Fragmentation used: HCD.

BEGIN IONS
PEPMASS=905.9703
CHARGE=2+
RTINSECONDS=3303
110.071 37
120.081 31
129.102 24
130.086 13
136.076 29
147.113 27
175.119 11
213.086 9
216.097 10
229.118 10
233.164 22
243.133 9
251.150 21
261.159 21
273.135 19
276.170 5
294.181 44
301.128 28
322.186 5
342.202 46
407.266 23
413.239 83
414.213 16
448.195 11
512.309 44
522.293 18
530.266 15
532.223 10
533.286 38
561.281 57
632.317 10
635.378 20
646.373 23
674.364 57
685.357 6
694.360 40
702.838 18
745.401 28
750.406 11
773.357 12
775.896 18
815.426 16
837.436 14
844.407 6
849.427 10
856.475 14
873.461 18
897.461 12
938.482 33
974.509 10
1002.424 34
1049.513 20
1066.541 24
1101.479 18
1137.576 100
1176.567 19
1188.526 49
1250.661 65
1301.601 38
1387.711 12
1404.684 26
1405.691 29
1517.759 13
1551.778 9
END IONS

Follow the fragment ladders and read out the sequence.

Charge 2+ and m/z 905.9703 put the neutral mass of the precursor at 1809.926 Da.

The y series is read from the C-terminus and starts from water plus a proton (19.018):
y1 147.113: +128.095 = K
y2 294.181: +147.068 = F
y3 407.266: +113.085 = L/I
y4 522.293: +115.027 = D
y5 635.378: +113.085 = L/I
y6 750.406: +115.028 = D
y7 837.436: +87.030 = S
y8 938.482: +101.046 = T
y9 1066.541: +128.059 = Q
y10 1137.576: +71.035 = A
y11 1250.661: +113.085 = L/I
y12 1387.711: +137.050 = H
Gap from the last y ion to MH+: 423.22 = a gap that this step does not resolve

Beginning at a proton (1.007), read the b ions from the N-terminus:
b2 261.159: +260.152 = possibly F + L/I
b4 561.281: +300.122 = possibly H + Y, or N + W
b5 674.364: +113.083 = L/I
b6 745.401: +71.037 = A
b7 873.461: +128.060 = Q
b8 974.509: +101.048 = T
b10 1176.567: +202.058 = possibly A + M, or D + S
b12 1404.684: +228.117 = possibly D + L/I, or E + V
b13 1517.759: +113.075 = L/I
Between the last b ion and the whole peptide (MH+ - H2O): 275.16 = possibly F + K

Given the precursor mass, the b ion at 261.159 and the y ion at 1387.711 break bonds that are 163.07 apart: Y

Putting the steps together: <260.152>YHLAQTSDLDLFK. This is not a full sequence. Mass does not tell L from I, so L stands for either.

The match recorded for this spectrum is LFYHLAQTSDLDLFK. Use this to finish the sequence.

Gap 260.152 -> LF (260.152)
Calculated mass 1809.930 Da; observed 1809.926 Da.

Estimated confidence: very strong, 99%
Matched peaks:
| m/z | ion |
|---|---|
| 110.071 | H immonium |
| 120.081 | F immonium |
| 129.102 | y1-H2O |
| 130.086 | y1-NH3 |
| 136.076 | Y immonium |
| 147.113 | y1 |
| 229.118 | internal DL |
| 233.164 | a2 |
| 251.150 | internal HL |
| 261.159 | b2 |
| 273.135 | internal YH-CO |
| 276.170 | y2-H2O |
| 294.181 | y2 |
| 301.128 | internal YH |
| 322.186 | internal HLA |
| 342.202 | internal LDL |
| 407.266 | y3 |
| 414.213 | internal YHL |
| 448.195 | internal FYH |
| 522.293 | y4 |
| 533.286 | a4 |
| 561.281 | b4 |
| 635.378 | y5 |
| 646.373 | a5 |
| 674.364 | b5 |
| 685.357 | y12-H2O^2+ |
| 694.360 | y12^2+ |
| 702.838 | b12^2+ |
| 745.401 | b6 |
| 750.406 | y6 |
| 775.896 | y13^2+ |
| 837.436 | y7 |
| 849.427 | y14^2+ |
| 873.461 | b7 |
| 897.461 | precursor-NH3^2+ |
| 938.482 | y8 |
| 974.509 | b8 |
| 1049.513 | y9-NH3 |
| 1066.541 | y9 |
| 1137.576 | y10 |
| 1176.567 | b10 |
| 1250.661 | y11 |
| 1387.711 | y12 |
| 1404.684 | b12 |
| 1405.691 | b12 13C |
| 1517.759 | b13 |